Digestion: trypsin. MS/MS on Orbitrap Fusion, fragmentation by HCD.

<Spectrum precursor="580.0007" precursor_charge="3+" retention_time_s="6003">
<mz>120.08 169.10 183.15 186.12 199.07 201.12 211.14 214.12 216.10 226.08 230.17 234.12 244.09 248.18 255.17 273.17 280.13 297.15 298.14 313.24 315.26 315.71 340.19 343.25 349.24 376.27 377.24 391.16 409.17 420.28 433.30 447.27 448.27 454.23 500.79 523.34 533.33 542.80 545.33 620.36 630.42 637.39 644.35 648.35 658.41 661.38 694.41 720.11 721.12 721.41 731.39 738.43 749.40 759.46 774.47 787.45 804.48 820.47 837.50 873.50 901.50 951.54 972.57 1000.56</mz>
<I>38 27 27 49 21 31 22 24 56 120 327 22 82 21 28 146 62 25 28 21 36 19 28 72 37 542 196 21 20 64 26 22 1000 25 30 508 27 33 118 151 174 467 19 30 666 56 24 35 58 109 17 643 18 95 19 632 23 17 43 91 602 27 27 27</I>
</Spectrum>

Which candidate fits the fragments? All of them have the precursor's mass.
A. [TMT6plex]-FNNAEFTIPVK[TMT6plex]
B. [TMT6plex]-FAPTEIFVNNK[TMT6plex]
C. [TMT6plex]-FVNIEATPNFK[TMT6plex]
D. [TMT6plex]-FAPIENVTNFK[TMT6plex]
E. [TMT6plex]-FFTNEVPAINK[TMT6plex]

Candidate D.

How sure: 99%
Peak assignments:
ion	m/z
b2	448.27
b4	658.41
y4	738.43
b5	787.45
b6	901.50
y1	376.27
y2	523.34
y3	637.39
intact tag	230.17
b1	377.24
a4	630.42
y3-17	620.36
int(EN-18)	226.08
b3	545.33
y4-17	721.41
a5	759.46
a6	873.50
int(EN)	244.09
a2	420.28
int(TN)	216.10
int(NV-28)	186.12
y5	837.50
imm F	120.08
a1	349.24
int(VT)	201.12
int(PIE)	340.19
int(PI-28)	183.15
int(AP)	169.10
y6	951.54
b7	1000.56
a7	972.57
int(PIEN)	454.23
int(NV)	214.12
int(PI)	211.14
y5-17	820.47